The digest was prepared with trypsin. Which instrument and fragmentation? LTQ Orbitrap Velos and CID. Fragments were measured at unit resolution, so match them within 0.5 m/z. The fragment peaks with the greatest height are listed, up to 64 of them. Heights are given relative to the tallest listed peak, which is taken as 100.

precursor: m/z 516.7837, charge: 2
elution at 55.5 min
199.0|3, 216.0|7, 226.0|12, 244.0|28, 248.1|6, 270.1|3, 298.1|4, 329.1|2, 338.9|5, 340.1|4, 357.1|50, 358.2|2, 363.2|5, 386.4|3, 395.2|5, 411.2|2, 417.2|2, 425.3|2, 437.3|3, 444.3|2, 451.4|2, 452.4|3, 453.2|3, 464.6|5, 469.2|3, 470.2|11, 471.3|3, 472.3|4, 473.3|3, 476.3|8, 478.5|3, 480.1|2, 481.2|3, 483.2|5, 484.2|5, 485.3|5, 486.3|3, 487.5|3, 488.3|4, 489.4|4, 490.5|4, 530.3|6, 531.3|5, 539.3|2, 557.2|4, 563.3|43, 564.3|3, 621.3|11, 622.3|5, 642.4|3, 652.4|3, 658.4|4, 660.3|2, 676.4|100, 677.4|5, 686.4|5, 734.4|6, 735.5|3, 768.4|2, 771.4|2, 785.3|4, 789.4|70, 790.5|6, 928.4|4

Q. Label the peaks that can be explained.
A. 216.0 is a2, 226.0 is b2-H2O, 244.0 is b2, 248.1 is y2, 329.1 is a3, 357.1 is b3, 358.2 is b3 isotope, 363.2 is y3, 453.2 is b4-NH3, 470.2 is b4, 471.3 is b4 isotope, 476.3 is y4, 539.3 is b5-H2O, 557.2 is b5, 563.3 is y5, 564.3 is y5 isotope, 642.4 is a6, 652.4 is b6-H2O, 658.4 is y6-H2O, 676.4 is y6, 677.4 is y6 isotope, 768.4 is b7-NH3, 771.4 is y7-H2O, 785.3 is b7, 789.4 is y7, 790.5 is y7 isotope

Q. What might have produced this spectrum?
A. NEIISLDTK
Conf.: 99%

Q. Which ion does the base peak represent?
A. The ion observed at m/z 676.4 is y6. It represents the last 6 residues (ISLDTK), charge 1+.

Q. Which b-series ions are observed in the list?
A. b2, b3, b4, b5 and b7.